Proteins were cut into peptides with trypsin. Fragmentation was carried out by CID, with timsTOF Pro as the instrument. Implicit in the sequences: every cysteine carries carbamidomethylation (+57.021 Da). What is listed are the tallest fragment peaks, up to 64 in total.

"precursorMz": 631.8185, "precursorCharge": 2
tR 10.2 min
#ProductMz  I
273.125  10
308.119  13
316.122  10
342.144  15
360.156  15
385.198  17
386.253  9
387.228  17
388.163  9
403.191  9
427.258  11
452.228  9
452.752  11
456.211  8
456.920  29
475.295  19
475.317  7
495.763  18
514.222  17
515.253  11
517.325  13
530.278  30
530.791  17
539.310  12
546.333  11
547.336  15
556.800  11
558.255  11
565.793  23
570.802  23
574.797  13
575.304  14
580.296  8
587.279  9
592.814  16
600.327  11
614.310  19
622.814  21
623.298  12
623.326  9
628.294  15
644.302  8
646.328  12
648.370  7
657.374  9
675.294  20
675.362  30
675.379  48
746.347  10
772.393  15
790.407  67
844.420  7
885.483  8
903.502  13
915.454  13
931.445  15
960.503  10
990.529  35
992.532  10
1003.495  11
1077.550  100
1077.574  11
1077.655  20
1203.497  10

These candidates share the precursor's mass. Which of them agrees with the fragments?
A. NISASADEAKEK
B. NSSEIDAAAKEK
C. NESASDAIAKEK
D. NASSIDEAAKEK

Answer: D (NASSIDEAAKEK). b and y ions matched in the spectrum: 3 for A, 3 for B, 2 for C and 10 for D.

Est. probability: 99%
Annotation: 1077.550 = y10; 790.407 = y7; 990.529 = y9; 530.278 = y10-H2O++; 675.362 = y6; 565.793 = y11-H2O++; 622.814 = p-H2O++; 475.295 = y4; 495.763 = y9++; 387.228 = y3-NH3; 360.156 = b4; 772.393 = y7-H2O; 342.144 = b4-H2O; 575.304 = y11++ M+1; 903.502 = y8; 574.797 = y11++; 623.298 = p-NH3++; 546.333 = y5; 273.125 = b3; 657.374 = y6-H2O; 403.191 = internal SSID; 456.211 = b5-NH3; 885.483 = y8-H2O